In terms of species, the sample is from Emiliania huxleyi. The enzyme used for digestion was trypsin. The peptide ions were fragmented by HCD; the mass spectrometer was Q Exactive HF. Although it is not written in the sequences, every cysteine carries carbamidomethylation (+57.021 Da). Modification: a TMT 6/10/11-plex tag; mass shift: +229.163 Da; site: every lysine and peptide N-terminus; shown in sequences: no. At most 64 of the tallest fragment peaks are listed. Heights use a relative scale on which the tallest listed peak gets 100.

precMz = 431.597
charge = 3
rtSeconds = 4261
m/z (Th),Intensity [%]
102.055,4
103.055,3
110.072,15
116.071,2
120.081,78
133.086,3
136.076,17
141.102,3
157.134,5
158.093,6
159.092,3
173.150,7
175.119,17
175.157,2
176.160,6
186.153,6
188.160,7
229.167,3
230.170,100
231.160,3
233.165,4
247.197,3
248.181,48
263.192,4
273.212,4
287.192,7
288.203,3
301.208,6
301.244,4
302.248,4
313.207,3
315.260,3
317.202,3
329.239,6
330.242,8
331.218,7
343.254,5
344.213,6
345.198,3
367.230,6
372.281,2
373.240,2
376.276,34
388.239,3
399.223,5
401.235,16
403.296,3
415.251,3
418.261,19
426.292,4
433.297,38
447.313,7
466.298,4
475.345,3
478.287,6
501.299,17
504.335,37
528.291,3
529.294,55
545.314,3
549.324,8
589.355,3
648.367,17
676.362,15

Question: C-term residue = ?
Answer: Lysine, K.

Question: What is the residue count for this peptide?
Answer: 9 residues long.

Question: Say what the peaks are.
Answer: y1 +K (376.28), y2 +G (433.30), y3 +A (504.34), b1 +G (287.19), b2 +G (344.21), b3 +G (401.24), b4 +Q (529.29), b5 +F (676.36), a3 (373.24), a4 (501.30), a5 (648.37), immonium F (120.08), whole tag (230.17)

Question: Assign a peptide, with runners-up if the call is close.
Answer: GGGQFIAGK
Estimated probability: 0.99

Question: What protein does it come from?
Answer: fructose-bisphosphate aldolase (EMIHUDRAFT_436550, R1E5X1), residues 91 to 99; the same sequence is also encoded elsewhere (other genes: 2).